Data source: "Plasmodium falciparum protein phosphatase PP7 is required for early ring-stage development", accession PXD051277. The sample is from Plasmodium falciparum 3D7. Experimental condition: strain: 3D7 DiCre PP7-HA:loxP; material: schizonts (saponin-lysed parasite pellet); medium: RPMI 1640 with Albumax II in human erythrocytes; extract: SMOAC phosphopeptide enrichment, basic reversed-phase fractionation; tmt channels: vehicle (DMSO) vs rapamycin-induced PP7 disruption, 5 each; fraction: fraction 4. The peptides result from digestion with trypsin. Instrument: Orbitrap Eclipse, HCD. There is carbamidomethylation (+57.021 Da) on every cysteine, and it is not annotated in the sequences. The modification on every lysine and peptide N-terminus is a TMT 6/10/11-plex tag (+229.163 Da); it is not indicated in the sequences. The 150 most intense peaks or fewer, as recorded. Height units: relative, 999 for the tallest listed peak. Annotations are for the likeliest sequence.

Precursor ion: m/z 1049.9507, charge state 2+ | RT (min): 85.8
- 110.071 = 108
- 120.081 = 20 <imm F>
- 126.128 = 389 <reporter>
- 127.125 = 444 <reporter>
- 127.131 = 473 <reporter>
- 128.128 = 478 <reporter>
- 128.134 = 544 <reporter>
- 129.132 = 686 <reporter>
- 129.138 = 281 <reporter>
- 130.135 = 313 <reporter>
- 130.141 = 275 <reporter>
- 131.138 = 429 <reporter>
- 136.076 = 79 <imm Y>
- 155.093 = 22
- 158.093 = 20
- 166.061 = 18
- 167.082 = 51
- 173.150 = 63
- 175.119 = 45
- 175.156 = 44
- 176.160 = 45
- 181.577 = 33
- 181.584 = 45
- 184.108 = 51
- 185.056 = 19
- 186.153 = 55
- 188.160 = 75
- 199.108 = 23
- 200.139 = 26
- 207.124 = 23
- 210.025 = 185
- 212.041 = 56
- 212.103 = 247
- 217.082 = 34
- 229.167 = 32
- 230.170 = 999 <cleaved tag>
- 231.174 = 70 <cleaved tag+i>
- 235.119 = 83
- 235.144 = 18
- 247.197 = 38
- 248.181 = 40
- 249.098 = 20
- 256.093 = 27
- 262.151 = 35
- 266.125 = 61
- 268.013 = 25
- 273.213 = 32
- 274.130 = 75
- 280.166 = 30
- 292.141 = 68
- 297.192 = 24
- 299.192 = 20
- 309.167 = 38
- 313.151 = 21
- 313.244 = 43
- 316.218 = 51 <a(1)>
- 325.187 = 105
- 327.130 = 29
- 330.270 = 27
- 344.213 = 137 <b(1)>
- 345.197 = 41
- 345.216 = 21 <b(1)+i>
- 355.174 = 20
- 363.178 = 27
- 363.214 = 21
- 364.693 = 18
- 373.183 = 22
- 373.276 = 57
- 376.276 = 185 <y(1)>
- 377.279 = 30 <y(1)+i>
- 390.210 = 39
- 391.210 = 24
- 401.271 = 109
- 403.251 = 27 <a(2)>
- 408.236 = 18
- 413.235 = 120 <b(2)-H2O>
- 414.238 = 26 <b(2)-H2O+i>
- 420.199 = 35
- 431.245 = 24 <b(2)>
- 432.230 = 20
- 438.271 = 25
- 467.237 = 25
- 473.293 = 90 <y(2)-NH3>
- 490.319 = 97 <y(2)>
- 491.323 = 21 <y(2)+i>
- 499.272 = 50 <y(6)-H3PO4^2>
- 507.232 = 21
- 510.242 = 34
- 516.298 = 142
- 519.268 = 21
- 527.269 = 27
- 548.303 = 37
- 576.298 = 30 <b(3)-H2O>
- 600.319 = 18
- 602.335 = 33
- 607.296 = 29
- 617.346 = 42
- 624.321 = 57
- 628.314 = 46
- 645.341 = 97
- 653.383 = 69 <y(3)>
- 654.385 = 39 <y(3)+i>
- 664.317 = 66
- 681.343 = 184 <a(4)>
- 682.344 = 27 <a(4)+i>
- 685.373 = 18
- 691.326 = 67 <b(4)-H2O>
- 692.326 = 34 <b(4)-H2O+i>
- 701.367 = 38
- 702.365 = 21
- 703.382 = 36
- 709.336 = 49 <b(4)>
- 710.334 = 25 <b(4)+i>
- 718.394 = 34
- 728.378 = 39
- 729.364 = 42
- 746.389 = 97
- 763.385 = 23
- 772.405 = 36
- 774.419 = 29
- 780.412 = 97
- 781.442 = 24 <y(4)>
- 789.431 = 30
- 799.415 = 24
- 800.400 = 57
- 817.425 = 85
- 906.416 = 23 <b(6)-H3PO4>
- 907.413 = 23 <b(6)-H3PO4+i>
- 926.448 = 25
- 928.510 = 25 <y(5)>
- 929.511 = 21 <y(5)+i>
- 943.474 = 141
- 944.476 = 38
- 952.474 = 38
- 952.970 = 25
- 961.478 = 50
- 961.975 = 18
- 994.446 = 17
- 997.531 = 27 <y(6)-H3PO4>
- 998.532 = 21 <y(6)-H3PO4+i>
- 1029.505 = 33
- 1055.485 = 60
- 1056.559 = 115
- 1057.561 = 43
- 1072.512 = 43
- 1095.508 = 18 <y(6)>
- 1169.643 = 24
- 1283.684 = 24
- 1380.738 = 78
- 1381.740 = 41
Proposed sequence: NSYDT(ph)NS(ph)FQYNK (strong, 90%) / NS(ph)YDTNS(ph)FQYNK (very weak, 5%)
Too few site-determining ions to place the modification firmly.
Modified residues: phosphorylation on T5 and phosphorylation on S7
Elemental formula: C80[13C]8H131N19[15N]2O34P2
Theoretical neutral mass: 2097.8852 Da
Mass error: +0.8 ppm
Share of listed intensity explained: 59%
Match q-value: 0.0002
Source protein: Uncharacterized protein (PF3D7_0822900, Q8IB63)
Location: 613-624
Precursor neutral mass: 2097.887 Da
Stretches of unproven order: Y3-D4, T5-N6